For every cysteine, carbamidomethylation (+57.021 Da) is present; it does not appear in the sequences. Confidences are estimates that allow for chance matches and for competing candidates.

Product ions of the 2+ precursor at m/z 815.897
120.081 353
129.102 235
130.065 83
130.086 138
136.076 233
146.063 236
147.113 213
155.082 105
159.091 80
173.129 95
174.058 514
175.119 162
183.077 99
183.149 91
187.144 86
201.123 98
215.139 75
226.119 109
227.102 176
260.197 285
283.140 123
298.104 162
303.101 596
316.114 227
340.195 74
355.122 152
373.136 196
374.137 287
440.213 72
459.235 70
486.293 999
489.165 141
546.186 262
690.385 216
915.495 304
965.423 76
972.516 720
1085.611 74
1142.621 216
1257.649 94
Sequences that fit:
  [+43.0058]-MEANGLGPQGFPELK (0.99)
Modified residues: carbamylation on the N-terminus; Share of listed intensity explained: 49%; Cleavages seen: 7 of 14; Taxon: Homo sapiens; Observed mass: 1629.779 Da
Interpreted peaks: 486.293 (y4) | 972.516 (y9) | 120.081 (F immonium) | 915.495 (y8) | 260.197 (y2) | 129.102 (y1-H2O) | 690.385 (y6) | 1142.621 (y11) | 147.113 (y1) | 227.102 (internal PE) | 130.086 (y1-NH3) | 283.140 (internal GPQ) | 226.119 (internal PQ) | 155.082 (internal GP)

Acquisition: Source species: Homo sapiens. Sample conditions: material: cell line; strain: JHOS2. The protease used was trypsin. Fragmentation = HCD.